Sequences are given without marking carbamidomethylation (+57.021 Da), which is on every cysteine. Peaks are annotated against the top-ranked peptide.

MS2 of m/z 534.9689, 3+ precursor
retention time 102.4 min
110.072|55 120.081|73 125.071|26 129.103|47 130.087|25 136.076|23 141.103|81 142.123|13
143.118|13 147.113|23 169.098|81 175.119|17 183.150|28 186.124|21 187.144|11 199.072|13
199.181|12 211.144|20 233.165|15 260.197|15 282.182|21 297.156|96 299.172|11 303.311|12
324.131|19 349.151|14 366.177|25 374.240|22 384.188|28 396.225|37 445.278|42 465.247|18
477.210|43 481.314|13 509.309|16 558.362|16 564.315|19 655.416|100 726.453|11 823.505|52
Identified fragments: 147.113 [y1]; 260.197 [y2]; 374.240 [y3]; 445.278 [y4]; 558.362 [y5]; 655.416 [y6]; 726.453 [y7]; 823.505 [y8]; 129.103 [y1-H2O]; 130.087 [y1-NH3]; 199.072 [b2-H2O]; 282.182 [APL internal]; 297.156 [PAQ internal]; 299.172 [LAN internal]; 384.188 [SPAQ internal]; 396.225 [QPAV internal]; 465.247 [PAQPA internal]; 509.309 [PLANL internal]; 564.315 [PAQPAV internal]
Leading candidate: [Acetyl]-SSPAQPAVPAPLANLK
Reliability: secure
Elemental formula: C72H119N19O22 | Monoisotopic mass: 1601.8777 Da | Matched intensity: 50% | Bonds covered: 8 of 15 | From protein: Aldehyde dehydrogenase, cytosolic 1 (Aldh1a7, O35945) | Location: 2-17

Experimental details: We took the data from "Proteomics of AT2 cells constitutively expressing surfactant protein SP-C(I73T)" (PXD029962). The biological material was derived from Mus musculus. AT2 cells isolated, proteins extracted by MPLEx, reduced, alkylated, trypsin digested, C18 desalted; nanoLC (70 cm C18) on Q Exactive HF-X, data-dependent HCD, label-free. Peptides were produced with trypsin as the protease. For these spectra the fragmentation method was HCD.